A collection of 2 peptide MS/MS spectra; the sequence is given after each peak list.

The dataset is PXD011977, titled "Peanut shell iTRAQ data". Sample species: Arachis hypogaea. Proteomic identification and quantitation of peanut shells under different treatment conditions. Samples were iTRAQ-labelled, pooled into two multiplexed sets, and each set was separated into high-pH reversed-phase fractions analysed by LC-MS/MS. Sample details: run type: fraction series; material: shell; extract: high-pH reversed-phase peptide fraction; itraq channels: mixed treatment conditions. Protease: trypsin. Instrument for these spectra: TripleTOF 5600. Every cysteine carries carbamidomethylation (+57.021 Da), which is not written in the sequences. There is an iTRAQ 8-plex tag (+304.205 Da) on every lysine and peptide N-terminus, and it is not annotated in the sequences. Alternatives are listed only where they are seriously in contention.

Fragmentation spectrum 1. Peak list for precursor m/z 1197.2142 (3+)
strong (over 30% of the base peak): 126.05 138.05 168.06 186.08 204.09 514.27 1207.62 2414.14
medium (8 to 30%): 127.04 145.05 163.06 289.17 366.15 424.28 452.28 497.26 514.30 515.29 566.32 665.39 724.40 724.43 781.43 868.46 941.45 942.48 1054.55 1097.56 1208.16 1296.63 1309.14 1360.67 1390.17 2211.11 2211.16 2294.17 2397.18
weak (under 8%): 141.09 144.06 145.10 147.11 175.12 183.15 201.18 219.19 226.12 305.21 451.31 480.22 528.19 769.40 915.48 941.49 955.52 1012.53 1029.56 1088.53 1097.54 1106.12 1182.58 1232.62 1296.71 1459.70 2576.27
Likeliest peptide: FN[+1378.4757]VSYNQLCGPIPQGGR
How sure: 0.90
Other possibilities: nothing close
Explained peaks: Y1²⁺ = 1207.62; oxonium HexNAc = 204.09; oxonium HexNAc fragment = 138.05; y5 = 514.27; oxonium HexNAc-2H2O = 168.06; oxonium HexNAc-H2O = 186.08; y8 = 781.43; b1 = 452.28; Y0 = 2211.11; b2 = 566.32; y9 = 941.45; y7 = 724.40; oxonium HexHexNAc = 366.15; Y2²⁺ = 1309.14; b3 = 665.39; y12 = 1296.63; a1 = 424.28; y10 = 1054.55; Y3²⁺ = 1390.17; y13 = 1459.70; internal-PQ = 226.12; tag ion = 305.21; oxonium HexNAc fragment = 144.06; b5 = 915.48; oxonium Hex2HexNAc = 528.19

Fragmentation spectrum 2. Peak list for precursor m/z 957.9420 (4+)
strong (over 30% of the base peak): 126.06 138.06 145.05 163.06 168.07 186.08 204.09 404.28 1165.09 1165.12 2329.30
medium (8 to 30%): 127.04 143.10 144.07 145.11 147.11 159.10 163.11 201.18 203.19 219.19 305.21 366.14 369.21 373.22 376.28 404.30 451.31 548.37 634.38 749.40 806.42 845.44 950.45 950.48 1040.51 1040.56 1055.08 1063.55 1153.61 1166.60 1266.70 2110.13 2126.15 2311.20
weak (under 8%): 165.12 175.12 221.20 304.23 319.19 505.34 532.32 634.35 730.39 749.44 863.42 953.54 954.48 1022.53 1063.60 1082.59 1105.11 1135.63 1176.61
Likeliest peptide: VTEDGFSLLLSQVN[+1702.5813]GSR
How sure: 0.90
Other possibilities: nothing close
Explained peaks: oxonium HexNAc = 204.09; oxonium HexNAc fragment = 138.06; Y1²⁺ = 1165.12; b1 = 404.28; oxonium HexNAc-2H2O = 168.07; Y0 = 2126.15; b4 = 749.40; oxonium HexHexNAc = 366.14; b5 = 806.42; tag ion = 305.21; b9 = 1266.70; oxonium HexNAc fragment = 144.07; b8 = 1153.61; b3 = 634.38; b7 = 1040.51; b2 = 505.34